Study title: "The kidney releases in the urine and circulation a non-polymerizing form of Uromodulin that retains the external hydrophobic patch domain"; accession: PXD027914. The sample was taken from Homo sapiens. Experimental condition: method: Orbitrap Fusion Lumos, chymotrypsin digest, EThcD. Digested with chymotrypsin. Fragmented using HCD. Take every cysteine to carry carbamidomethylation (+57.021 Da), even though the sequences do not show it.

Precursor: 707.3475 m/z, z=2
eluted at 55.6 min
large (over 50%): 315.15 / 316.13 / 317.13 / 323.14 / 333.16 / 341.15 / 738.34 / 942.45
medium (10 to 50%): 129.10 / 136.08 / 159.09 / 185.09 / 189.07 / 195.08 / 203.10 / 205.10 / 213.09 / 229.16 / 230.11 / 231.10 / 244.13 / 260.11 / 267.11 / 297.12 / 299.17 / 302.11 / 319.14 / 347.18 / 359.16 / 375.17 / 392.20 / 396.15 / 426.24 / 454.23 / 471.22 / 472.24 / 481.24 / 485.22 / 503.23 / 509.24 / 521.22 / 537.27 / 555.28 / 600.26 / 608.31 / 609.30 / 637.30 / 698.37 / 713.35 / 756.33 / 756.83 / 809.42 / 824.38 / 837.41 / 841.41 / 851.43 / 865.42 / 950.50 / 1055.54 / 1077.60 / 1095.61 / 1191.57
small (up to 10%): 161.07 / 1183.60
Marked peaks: 471.22 y4; 600.26 y5; 713.35 y6; 841.41 y7; 942.45 y8; 1055.54 y9; 1183.60 y10; 231.10 b2; 359.16 b3; 472.24 b4; 824.38 y7-NH3; 213.09 b2-H2O; 341.15 b3-H2O; 454.23 b4-H2O; 555.28 b5-H2O; 1191.57 b10-H2O; 203.10 a2; 396.15 int EHE; 509.24 int IEHE
Sequence: ETQITQIEHEVS - 0.99
Mods: none; Elemental formula: C59H96N16O24; Calculated mass: 1412.6783 Da; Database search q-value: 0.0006; Protein match: Keratin, type I cytoskeletal 9 (KRT9, P35527); Protein's organism: Homo sapiens